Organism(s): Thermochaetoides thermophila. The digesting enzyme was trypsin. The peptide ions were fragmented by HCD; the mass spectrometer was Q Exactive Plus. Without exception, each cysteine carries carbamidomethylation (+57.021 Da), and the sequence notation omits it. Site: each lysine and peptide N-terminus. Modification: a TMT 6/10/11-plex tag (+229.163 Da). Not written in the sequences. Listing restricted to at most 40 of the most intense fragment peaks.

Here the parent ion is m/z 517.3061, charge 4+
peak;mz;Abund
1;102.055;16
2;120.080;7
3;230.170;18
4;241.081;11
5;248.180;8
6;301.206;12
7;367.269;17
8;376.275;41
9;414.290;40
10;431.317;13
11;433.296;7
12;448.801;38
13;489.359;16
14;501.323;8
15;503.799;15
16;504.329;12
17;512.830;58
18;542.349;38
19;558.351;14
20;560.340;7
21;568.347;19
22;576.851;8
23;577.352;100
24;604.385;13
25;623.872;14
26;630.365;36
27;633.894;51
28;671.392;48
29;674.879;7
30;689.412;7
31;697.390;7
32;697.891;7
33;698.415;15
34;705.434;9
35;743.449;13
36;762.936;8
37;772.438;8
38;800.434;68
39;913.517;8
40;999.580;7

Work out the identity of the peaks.
ion	m/z
y1	376.28
y2^2+	367.27
y3^2+	448.80
y4^2+	512.83
y5^2+	577.35
y6^2+	633.89
y7^2+	698.42
y8^2+	762.94
b1	301.21
b2	414.29
b3	542.35
b4	671.39
b5	800.43
b6	913.52
y5-H2O^2+	568.35
y7-H2O^2+	689.41
a5	772.44
E immonium	102.06
intact tag	230.17

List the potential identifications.
ALQEEIEQYKK
Conf.: secure, 99%
Not ruled out: n/a
Looks chimeric with: GTIEITTDIK/3 at m/z 516.98, with y2 489.36, b3 501.32, y3 604.39, b4 630.37, y4 705.43, b5 743.45